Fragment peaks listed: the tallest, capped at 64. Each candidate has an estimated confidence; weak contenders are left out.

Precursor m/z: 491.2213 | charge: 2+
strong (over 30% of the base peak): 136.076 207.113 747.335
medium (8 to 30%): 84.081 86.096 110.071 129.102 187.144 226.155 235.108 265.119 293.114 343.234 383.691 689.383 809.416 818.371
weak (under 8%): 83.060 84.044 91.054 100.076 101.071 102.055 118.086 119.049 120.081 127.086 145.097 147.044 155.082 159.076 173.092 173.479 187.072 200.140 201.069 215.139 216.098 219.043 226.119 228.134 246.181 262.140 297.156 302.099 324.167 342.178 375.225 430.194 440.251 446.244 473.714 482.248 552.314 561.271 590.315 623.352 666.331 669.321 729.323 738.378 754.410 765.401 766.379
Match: YAGEDCPKV
Est. probability: 99%
Also possible: -
Modified residues: none
Formula: C42H64N10O15S
Calculated monoisotopic mass: 980.4273 Da
Matched intensity: 55%
Backbone bonds with an ion: 7 of 8
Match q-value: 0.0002
Protein: Actin-like protein 6A (ACTL6A, O96019)
Residues: 27-35
Taxon: Homo sapiens
Observed mass: 980.428 Da
Order not shown by the fragments: G3-E4
Annotated peaks: 136.076 is Imm-Y, 747.335 is y(7)+, 207.113 is a(2)+, 226.155 is internal-PK, 235.108 is b(2)+, 818.371 is y(8)+, 343.234 is y(3)+, 84.081 is Imm-K-NH3, 561.271 is y(5)+, 246.181 is y(2)+, 118.086 is y(1)+, 84.044 is Imm-E-H2O, 446.244 is y(4)+, 102.055 is Imm-E, 187.072 is internal-GE, 100.076 is y(1)-H2O+, 159.076 is internal-GE-CO, 302.099 is internal-GED, 219.043 is internal-DC, 201.069 is internal-CP, 729.323 is y(7)-H2O+

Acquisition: Organism(s): Homo sapiens. Digestion: none; peptides measured without protease treatment. Acquisition details: instrument Orbitrap Fusion, fragmentation HCD.